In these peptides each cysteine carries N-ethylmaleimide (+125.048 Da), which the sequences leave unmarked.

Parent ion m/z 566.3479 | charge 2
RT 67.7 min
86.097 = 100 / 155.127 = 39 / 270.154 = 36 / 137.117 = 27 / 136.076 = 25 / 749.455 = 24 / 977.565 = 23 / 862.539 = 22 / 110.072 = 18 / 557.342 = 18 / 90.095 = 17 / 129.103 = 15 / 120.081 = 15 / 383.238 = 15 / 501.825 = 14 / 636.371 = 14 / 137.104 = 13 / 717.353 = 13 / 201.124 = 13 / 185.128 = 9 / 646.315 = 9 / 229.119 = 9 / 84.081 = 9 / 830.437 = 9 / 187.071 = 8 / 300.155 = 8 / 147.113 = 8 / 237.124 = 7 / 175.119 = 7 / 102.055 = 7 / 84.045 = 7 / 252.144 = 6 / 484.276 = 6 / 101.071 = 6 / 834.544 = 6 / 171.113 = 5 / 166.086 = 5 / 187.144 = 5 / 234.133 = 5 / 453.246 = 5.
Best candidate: ER(+10)INLLLDK(+8) (99%)
Calculated monoisotopic mass: 1130.6778 Da; Precursor mass error: +3.0 ppm; Backbone bonds with an ion: 5 of 8; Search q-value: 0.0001; Species: Drosophila melanogaster; Neutral mass: 1130.681 Da
Annotated peaks:
Imm-E-H2O 84.05
Imm-L/I 86.10
a1+ 102.06
y1-H2O+ 137.12
y1+ 155.13
internal-LD-CO 201.12
internal-LD 229.12
y2-H2O+ 252.14
y2+ 270.15
y3+ 383.24
y8++ 501.83
parent-H2O++ 557.34
b5+ 636.37
b6+ 749.46
a7+ 834.54
b7+ 862.54
b8+ 977.57

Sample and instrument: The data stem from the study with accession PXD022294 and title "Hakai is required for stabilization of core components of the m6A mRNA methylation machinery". The sample derives from Drosophila melanogaster. The sample: strain: S2R+; material: cells; silac mix: Hakai knockdown (heavy) vs lacZ control knockdown (light), forward. Enzymatic digestion was performed using trypsin. For these measurements the instrument was Q Exactive Plus and fragmentation was done by HCD.